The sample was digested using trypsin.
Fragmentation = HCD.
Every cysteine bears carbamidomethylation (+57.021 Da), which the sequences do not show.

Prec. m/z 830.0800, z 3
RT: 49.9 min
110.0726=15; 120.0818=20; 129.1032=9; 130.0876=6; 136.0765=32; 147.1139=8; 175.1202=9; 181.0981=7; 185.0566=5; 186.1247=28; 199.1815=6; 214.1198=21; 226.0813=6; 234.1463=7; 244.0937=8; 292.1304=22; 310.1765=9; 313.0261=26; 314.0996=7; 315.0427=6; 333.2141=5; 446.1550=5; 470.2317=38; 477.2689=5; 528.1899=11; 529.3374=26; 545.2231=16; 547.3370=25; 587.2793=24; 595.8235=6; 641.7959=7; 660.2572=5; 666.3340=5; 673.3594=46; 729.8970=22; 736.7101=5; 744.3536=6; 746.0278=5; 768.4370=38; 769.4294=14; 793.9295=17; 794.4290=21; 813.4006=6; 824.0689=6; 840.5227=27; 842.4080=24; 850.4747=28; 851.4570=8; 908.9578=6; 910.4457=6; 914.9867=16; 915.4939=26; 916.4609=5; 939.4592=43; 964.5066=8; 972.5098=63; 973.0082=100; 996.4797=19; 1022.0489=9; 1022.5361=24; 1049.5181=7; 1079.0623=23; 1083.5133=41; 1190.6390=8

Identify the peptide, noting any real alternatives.
N[Deamidated]SENVDELQLPEGFRPDFRPK - confident, 99%

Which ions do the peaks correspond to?
mz,ion
120.0818,immonium F
129.1032,y1-H2O
130.0876,y1-NH3
147.1139,y1
185.0566,b2-H2O
314.0996,b3-H2O
446.1550,b4
528.1899,b5-NH3
545.2231,b5
547.3370,y4
660.2572,b6
673.3594,y11++
729.8970,y12++
793.9295,y13++
794.4290,y13++ 13C
824.0689,precursor-H2O+++
850.4747,y14++
914.9867,y15++
915.4939,y15++ 13C
972.5098,y16++
973.0082,y16++ 13C
1022.0489,y17++
1079.0623,y18++

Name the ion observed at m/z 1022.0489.
m/z 1022.0489 corresponds to y17++, i.e. the last 17 residues (VDELQLPEGFRPDFRPK), charge 2+.

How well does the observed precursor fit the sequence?
Against the calculated m/z of 830.0749, the error is +6.1 ppm.